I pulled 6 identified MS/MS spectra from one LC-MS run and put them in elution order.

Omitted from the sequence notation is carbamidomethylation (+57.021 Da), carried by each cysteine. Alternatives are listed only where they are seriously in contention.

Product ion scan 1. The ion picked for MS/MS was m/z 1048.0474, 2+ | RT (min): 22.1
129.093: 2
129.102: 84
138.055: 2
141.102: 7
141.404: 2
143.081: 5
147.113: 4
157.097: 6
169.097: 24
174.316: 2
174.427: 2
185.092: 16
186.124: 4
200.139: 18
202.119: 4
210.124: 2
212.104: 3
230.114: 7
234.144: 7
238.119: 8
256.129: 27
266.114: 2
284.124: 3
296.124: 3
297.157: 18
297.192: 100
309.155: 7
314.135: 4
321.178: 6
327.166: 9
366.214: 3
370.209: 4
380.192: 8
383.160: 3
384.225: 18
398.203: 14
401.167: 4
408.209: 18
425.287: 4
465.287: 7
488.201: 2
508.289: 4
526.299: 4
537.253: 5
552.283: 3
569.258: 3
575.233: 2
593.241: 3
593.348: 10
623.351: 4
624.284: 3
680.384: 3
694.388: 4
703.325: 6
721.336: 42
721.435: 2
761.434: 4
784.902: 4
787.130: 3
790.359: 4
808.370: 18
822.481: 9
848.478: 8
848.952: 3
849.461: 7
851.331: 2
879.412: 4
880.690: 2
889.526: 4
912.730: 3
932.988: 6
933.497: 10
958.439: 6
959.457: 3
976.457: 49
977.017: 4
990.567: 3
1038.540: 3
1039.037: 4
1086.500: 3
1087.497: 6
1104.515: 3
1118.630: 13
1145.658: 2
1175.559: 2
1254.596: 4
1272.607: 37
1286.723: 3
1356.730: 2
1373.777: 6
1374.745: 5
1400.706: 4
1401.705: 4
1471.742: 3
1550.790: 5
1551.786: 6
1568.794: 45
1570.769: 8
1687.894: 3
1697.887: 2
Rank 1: AASPAKPAKPAQPASPSESSSK at M+1
Conf.: 0.99
Other candidates: none in contention
Monoisotopic mass: 2093.0753 Da; Matched intensity: 88%
Ion assignments:
mz,ion
297.19,internal PAK
129.10,y1-H2O
976.46,y10
1568.79,y16
721.34,y7
1272.61,y13
256.13,internal ASP
169.10,internal PA
200.14,internal AK
808.37,y8
384.23,internal SPAK
297.16,internal PAQ
408.21,y4
185.09,internal SP
398.20,b5
1118.63,b12
933.50,y19++ M+1
822.48,b9
327.17,b4
238.12,internal ASP-H2O
380.19,b5-H2O
230.11,b3
234.14,y2
141.10,internal PA-CO
849.46,y17++ M+1
309.16,b4-H2O
703.33,y7-H2O
932.99,y19++
958.44,y10-H2O
1087.50,y11-NH3
321.18,y3
1551.79,y16-H2O M+1
157.10,internal SP-CO
537.25,y5
143.08,b2
1550.79,y16-H2O
147.11,y1
1039.04,prec-NH3++
1254.60,y13-H2O
370.21,a5
1401.71,y14 M+1
694.39,b8
526.30,b6
623.35,b7
1400.71,y14
508.29,b6-H2O
314.14,internal PSE
202.12,a3
784.90,y16++
401.17,internal SPSE
425.29,internal KPAK
879.41,y9
790.36,y8-H2O
1286.72,b14
569.26,internal PASPSE
624.28,y6
212.10,b3-H2O
1104.52,y11
990.57,b11
1471.74,y15
296.12,internal PSE-H2O
1038.54,prec-H2O++
1086.50,y11-H2O
848.95,y17++
575.23,internal PSESSS
1175.56,y12
1356.73,b15-NH3
488.20,internal PSESS

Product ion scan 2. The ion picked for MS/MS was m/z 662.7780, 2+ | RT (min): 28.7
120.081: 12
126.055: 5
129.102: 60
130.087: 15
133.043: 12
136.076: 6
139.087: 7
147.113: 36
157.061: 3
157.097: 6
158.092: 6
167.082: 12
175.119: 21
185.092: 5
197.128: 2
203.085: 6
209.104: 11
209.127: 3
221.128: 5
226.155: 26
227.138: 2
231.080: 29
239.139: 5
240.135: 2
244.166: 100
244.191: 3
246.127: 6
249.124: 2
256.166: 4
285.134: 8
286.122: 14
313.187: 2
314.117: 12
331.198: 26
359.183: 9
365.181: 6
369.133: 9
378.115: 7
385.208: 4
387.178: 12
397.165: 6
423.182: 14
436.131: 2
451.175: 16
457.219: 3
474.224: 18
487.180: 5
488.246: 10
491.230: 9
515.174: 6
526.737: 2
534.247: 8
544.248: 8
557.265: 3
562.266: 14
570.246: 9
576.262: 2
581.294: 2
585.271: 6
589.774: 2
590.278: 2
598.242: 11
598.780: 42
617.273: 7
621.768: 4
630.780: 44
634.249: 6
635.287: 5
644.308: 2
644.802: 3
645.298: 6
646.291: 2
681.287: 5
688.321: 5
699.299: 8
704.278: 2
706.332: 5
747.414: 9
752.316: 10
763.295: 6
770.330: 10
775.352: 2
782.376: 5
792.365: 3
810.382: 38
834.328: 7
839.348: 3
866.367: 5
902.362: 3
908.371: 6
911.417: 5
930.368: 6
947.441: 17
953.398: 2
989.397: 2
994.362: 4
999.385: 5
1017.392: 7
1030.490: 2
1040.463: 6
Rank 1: (ac)-MGM(ox)HFTACSPK
Conf.: 0.90
Other candidates: none in contention
Monoisotopic mass: 1323.5410 Da; Error: +0.3 ppm; Matched intensity: 58%
Ion assignments:
mz,ion
244.17,y2
129.10,y1-H2O
630.78,prec-CH4SO++
810.38,y7
147.11,y1
231.08,b2
226.16,y2-H2O
331.20,y3
474.22,y8++
947.44,y8
451.18,b4-CH4SO
130.09,y1-NH3
562.27,y5
133.04,Imm-C(cam)
120.08,Imm-F
314.12,b3-CH4SO
598.24,b5-CH4SO
770.33,b7-CH4SO
491.23,y4
834.33,b7
378.12,b3
1017.39,b9-CH4SO
645.30,y6-H2O
515.17,b4
763.30,b6
203.09,a2
487.18,a4
994.36,b8
457.22,internal HFTA
792.37,y7-H2O
313.19,y3-H2O
646.29,y6-NH3
227.14,y2-NH3

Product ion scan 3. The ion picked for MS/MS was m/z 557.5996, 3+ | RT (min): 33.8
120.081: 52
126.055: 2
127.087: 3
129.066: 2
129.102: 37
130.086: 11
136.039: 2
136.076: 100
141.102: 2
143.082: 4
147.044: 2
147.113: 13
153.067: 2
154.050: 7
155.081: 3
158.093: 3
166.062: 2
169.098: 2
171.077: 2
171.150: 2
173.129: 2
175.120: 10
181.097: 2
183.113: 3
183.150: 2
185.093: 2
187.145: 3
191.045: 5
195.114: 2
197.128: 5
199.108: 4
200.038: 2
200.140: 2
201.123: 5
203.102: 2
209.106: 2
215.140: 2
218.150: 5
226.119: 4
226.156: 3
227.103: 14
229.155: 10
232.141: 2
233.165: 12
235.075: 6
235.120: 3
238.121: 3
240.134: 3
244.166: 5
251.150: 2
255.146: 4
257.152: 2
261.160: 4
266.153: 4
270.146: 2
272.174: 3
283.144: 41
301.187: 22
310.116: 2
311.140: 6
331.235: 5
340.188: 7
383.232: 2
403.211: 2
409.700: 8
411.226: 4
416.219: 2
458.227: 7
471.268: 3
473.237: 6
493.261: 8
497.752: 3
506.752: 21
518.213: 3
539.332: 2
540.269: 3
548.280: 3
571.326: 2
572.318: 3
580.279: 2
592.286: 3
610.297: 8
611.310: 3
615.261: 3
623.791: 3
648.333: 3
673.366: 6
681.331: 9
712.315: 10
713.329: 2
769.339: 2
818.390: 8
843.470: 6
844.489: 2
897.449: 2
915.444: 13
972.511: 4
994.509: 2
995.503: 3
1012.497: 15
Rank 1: YFISM(ox)PPHAHGDGPK at M+1
Conf.: 0.99
Other candidates: none in contention
Monoisotopic mass: 1668.7719 Da; Matched intensity: 67%
Ion assignments:
mz,ion
136.08,Imm-Y
120.08,Imm-F
283.14,a2
129.10,y1-H2O
301.19,y3
506.75,y10++
1012.50,y10
147.11,y1
915.44,y9
233.17,internal FI-CO
130.09,y1-NH3
681.33,y7
818.39,y8
409.70,y8++
610.30,y6
458.23,y9++
311.14,b2
235.08,internal SM(ox)
473.24,y5
201.12,internal IS
244.17,y2
261.16,internal FI
155.08,internal GP
235.12,internal PH
127.09,internal GP-CO
540.27,internal PPHAH
615.26,internal PHAHGD
592.29,y6-H2O
497.75,y10-H2O++
183.11,internal IS-H2O
226.16,y2-H2O
623.79,y12++
173.13,internal IS-CO
310.12,internal HGD
416.22,y4
403.21,internal PPHA
209.11,internal HA
195.11,internal PP

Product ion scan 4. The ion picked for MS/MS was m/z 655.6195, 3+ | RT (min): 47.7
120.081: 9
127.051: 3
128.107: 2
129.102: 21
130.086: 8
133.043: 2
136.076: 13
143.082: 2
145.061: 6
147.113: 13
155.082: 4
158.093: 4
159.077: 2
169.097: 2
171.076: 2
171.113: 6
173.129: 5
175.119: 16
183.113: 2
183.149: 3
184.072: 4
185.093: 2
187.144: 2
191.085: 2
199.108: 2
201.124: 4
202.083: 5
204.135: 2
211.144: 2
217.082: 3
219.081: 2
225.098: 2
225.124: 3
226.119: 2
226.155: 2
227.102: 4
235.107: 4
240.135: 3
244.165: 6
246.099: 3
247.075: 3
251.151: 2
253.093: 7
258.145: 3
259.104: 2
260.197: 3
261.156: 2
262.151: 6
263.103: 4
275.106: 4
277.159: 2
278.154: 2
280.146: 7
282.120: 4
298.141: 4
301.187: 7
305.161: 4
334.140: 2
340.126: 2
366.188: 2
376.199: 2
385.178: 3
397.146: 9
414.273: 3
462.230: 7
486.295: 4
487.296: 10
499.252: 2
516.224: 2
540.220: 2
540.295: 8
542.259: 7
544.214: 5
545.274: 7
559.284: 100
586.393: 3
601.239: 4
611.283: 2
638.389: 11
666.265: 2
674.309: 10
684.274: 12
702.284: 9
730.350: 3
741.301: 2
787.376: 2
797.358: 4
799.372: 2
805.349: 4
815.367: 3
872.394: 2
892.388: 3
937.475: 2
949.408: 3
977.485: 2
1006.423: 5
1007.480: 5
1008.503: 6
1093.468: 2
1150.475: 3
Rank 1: GSHDFGTIGSGGSMDPGE(me)SR
Conf.: 0.85
Other candidates: none in contention
Monoisotopic mass: 1963.8330 Da; Error: +1.9 ppm; Matched intensity: 58%
Ion assignments:
mz,ion
559.28,y5
175.12,y1
684.27,b7-H2O
674.31,y6
120.08,Imm-F
702.28,b7
397.15,b4
280.15,y5++
462.23,y4
253.09,internal HD
542.26,y5-NH3
262.15,y2
171.11,internal IG
145.06,b2
202.08,internal GSG
544.21,b5
1006.42,y10
158.09,y1-NH3
601.24,b6
298.14,internal PGE(me)
805.35,y7
155.08,internal PG
184.07,internal GSG-H2O
797.36,b8-H2O
235.11,internal DF-CO
263.10,internal DF
282.12,b3
892.39,y8
258.15,internal IGS
1150.48,y12
127.05,b2-H2O
949.41,y9
240.14,internal IGS-H2O
815.37,b8
247.08,internal MD
159.08,internal GT
516.22,a5
191.09,internal SM-CO
219.08,internal SM
787.38,a8
225.10,internal SH
872.39,b9
259.10,internal GSGG
1093.47,y11
340.13,internal SHD

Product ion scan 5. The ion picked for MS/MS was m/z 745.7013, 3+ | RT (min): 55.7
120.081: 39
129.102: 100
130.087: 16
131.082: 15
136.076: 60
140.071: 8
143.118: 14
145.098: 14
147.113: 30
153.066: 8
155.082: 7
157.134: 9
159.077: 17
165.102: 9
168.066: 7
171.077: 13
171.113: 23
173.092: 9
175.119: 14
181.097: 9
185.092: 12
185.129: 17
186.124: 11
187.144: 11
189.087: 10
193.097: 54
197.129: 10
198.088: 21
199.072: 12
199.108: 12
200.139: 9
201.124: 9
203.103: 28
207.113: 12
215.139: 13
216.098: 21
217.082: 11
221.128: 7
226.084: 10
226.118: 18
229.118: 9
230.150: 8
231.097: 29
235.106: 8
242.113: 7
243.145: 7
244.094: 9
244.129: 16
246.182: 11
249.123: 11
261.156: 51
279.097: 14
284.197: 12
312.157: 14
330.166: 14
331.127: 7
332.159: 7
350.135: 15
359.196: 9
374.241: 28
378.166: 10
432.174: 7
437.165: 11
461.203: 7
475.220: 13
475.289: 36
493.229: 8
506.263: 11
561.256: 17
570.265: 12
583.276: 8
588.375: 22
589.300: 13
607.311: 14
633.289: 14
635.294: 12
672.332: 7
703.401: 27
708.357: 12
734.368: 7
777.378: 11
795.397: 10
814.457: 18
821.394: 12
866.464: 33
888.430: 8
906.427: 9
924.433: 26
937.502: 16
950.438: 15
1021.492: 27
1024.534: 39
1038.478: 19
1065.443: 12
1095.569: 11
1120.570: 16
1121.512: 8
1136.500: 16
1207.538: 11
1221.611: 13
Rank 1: KTEFTTSENTASAYDLTLNK at M+1
Conf.: 0.99
Other candidates: none in contention
Monoisotopic mass: 2233.0750 Da; Matched intensity: 50%
Ion assignments:
mz,ion
129.10,y1-H2O
136.08,Imm-Y
261.16,y2
1024.53,y9
120.08,Imm-F
475.29,y4
866.46,y7
147.11,y1
374.24,y3
703.40,y6
924.43,b8
588.38,y5
1038.48,b9
561.26,b10-H2O++
244.13,y2-NH3
937.50,y8
130.09,y1-NH3
131.08,y2++
350.14,internal AYD
330.17,internal DLT
312.16,internal DLT-H2O
607.31,b5
589.30,b5-H2O
570.27,b10++
708.36,b6
1095.57,y10
437.17,internal SAYD
777.38,b7-H2O
506.26,b4
378.17,internal TEF
795.40,b7
906.43,b8-H2O
359.20,b3
1121.51,b10-H2O
230.15,b2
493.23,internal YDLT
432.17,internal TSEN
243.15,y2-H2O
331.13,internal SEN

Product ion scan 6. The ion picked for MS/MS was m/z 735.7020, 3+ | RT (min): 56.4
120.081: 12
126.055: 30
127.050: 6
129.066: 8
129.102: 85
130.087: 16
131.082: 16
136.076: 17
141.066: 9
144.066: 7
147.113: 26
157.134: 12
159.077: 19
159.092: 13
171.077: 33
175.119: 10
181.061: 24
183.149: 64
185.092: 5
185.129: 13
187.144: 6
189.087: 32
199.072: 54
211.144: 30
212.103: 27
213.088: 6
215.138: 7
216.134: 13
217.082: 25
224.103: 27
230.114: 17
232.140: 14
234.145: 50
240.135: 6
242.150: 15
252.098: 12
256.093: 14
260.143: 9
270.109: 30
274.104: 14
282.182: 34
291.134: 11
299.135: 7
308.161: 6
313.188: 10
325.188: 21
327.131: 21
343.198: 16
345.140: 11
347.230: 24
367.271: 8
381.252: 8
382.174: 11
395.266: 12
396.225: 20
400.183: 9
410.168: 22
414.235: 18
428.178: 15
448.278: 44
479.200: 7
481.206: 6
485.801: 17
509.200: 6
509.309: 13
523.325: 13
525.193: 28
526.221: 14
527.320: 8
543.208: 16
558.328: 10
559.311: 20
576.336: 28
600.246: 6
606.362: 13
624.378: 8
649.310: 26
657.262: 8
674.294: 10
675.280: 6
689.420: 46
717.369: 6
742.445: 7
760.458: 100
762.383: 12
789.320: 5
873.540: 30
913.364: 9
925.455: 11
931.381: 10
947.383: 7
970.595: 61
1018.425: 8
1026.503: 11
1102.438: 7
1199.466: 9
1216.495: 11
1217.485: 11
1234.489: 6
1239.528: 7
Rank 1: ESAGTDMKENGNPLALQTLSK at M+1
Conf.: 0.99
Other candidates: none in contention
Monoisotopic mass: 2203.0791 Da; Matched intensity: 69%
Ion assignments:
mz,ion
760.46,y7
129.10,y1-H2O
183.15,internal PL-CO
970.60,y9
199.07,b2-H2O
234.15,y2
689.42,y6
448.28,y4
282.18,internal PLA
189.09,a2
211.14,internal PL
270.11,b3-H2O
873.54,y8
576.34,y5
212.10,internal NP
147.11,y1
217.08,b2
347.23,y3
327.13,b4-H2O
325.19,internal NPL
559.31,y5-NH3
396.23,internal NPLA
159.08,internal SA
414.24,internal ALQT
485.80,y9++
230.11,internal QT
130.09,y1-NH3
543.21,b6-H2O
131.08,internal SA-CO
343.20,internal LQT
428.18,b5-H2O
242.15,internal LQ
256.09,internal GTD-H2O
274.10,internal GTD
216.13,y2-H2O
185.13,internal LA
523.33,internal PLALQ
157.13,internal LA-CO
395.27,internal PLAL
1217.49,b12-NH3
345.14,b4
1216.50,b12-H2O
313.19,internal ALQ
931.38,b9-H2O
558.33,y5-H2O
260.14,internal MK
141.07,internal SA-H2O
129.07,internal AG
742.45,y7-H2O
215.14,internal TL
187.14,internal TL-CO

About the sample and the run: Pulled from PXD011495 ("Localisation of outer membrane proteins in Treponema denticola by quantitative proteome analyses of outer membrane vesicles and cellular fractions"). The biological source of the sample is Treponema denticola ATCC 35405. Sample conditions: strain: ATCC 35405. The sample was digested using trypsin. Mass spectrometer Q Exactive, fragmentation HCD.